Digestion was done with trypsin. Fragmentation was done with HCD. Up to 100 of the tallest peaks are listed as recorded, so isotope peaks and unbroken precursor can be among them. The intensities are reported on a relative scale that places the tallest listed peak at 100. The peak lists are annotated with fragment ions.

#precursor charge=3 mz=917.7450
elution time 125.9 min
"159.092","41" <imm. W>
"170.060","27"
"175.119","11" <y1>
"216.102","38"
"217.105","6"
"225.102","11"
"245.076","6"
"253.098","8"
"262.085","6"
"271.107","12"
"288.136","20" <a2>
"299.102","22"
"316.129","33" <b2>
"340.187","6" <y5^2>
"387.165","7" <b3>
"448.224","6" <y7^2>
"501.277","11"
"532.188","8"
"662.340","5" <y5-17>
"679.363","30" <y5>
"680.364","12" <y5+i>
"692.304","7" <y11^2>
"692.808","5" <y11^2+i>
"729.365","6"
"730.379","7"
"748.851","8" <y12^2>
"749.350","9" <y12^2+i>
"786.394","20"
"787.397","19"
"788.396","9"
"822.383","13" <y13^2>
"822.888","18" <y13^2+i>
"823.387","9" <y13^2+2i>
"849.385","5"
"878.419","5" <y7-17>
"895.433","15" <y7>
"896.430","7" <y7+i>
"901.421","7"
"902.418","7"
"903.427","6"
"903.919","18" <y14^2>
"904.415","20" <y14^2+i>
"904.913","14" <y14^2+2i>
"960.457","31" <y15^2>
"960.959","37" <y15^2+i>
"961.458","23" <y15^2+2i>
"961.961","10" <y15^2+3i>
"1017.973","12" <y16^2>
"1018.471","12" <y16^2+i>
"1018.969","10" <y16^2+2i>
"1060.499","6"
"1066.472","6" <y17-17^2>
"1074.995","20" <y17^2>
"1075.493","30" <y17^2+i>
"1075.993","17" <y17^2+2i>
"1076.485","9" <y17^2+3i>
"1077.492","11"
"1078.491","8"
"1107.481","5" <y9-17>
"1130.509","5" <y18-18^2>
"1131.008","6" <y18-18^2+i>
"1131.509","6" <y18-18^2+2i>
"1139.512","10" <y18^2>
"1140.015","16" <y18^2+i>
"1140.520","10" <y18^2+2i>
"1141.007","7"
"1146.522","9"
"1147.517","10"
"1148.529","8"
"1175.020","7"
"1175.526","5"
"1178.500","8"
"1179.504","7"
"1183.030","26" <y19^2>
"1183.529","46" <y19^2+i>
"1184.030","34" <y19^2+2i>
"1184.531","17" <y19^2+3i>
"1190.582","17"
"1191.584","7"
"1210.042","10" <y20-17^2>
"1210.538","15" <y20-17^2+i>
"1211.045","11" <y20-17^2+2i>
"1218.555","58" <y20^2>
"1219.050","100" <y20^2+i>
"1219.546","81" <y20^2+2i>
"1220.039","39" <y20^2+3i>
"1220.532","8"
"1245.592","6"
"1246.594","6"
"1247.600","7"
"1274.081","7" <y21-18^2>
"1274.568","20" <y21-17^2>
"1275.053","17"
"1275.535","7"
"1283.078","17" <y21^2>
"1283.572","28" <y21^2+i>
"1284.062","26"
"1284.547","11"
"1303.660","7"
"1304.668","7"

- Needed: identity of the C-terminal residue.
  The residue is arginine (R).

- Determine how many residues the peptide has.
  Residue count: 22.

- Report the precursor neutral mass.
  2750.213 Da, i.e. (m/z − 1.00728) × 3.

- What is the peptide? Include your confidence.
  WEASENDLYFLMQNDTDSFNRR, probability 0.99
Another precursor seems to contribute: NM(ox)ITGAAQMDGAILVVSSADGPMPQTR [z=3] - b2 262.085, y4 501.277, y7 786.394, y8 901.421, y11 1146.522, y12 1245.592